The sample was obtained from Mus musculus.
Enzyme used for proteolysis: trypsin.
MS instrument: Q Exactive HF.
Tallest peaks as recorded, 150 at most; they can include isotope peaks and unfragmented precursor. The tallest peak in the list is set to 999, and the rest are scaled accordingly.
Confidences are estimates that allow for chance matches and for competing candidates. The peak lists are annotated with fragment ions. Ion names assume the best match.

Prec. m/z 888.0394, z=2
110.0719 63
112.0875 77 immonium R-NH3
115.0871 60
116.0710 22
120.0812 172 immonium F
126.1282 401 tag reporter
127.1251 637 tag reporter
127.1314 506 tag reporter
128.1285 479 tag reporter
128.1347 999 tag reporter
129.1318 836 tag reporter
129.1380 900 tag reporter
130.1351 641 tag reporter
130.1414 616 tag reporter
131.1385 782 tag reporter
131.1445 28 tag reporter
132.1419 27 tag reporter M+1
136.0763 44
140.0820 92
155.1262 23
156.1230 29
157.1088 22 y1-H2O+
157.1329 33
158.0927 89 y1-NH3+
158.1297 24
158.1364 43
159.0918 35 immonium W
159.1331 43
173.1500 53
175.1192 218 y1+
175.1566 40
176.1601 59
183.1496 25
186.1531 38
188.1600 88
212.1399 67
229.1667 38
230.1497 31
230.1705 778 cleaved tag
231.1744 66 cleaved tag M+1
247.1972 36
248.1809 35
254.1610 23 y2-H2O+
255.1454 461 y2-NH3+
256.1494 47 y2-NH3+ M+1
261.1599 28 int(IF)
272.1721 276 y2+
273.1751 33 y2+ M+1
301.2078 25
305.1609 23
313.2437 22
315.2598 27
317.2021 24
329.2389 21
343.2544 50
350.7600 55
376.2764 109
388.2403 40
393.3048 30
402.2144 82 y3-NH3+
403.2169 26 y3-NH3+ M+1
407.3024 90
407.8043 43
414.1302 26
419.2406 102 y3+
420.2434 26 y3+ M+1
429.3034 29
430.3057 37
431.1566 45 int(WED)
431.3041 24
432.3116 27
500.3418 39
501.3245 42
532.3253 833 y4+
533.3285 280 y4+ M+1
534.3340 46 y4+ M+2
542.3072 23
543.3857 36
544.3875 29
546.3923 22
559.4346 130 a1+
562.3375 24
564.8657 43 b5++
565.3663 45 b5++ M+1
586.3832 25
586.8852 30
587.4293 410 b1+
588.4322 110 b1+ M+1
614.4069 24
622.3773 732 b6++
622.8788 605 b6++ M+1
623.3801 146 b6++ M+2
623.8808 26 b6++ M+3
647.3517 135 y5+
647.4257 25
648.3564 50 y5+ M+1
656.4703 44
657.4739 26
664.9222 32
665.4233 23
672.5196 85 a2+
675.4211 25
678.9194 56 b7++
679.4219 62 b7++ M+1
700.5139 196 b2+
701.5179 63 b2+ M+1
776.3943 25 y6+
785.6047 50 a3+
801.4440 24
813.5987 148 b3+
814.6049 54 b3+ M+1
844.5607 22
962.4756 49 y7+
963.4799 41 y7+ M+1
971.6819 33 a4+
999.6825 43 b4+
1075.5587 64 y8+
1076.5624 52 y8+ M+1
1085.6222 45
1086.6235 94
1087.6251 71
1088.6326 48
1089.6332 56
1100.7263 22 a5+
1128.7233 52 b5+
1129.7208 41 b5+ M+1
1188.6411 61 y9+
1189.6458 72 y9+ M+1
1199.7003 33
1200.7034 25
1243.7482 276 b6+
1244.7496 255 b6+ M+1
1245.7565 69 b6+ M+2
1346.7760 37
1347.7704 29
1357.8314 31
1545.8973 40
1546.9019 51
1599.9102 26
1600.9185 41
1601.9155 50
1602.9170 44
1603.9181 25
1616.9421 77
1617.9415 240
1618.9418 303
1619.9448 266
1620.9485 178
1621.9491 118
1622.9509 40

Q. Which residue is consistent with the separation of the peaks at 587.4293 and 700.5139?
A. The residue mass of leucine or isoleucine (L/I) is 113.0841, which matches the gap of 113.0846.

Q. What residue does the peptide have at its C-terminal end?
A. Residue: arginine (R).

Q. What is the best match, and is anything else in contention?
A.
  [+229.1629]-K[+229.1629]IIWEDIFPR | 99%